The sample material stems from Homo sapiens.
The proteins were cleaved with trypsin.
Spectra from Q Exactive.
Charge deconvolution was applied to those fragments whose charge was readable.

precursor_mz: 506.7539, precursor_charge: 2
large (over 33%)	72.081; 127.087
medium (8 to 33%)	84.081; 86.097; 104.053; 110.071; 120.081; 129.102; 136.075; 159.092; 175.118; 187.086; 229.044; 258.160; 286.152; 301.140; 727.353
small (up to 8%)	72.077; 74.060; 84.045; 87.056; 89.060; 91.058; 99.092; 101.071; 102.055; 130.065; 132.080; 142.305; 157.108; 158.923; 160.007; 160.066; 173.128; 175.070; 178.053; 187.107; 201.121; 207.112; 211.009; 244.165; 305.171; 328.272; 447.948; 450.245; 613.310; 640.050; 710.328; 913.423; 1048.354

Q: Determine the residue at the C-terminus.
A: Arginine (R).

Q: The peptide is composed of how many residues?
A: Number of residues: 7.

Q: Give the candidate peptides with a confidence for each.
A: {"VWNYFQR": 0.99}

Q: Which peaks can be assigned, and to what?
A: 72.08 imm V | 84.05 imm Q-NH3 | 87.06 imm N | 101.07 imm Q | 120.08 imm F | 136.08 imm Y | 157.11 y1-H2O | 159.09 imm W | 175.12 y1 | 258.16 a2 | 286.15 b2 | 450.25 y3 | 613.31 y4 | 710.33 b5 | 727.35 y5 | 913.42 y6

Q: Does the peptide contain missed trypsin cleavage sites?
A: Zero.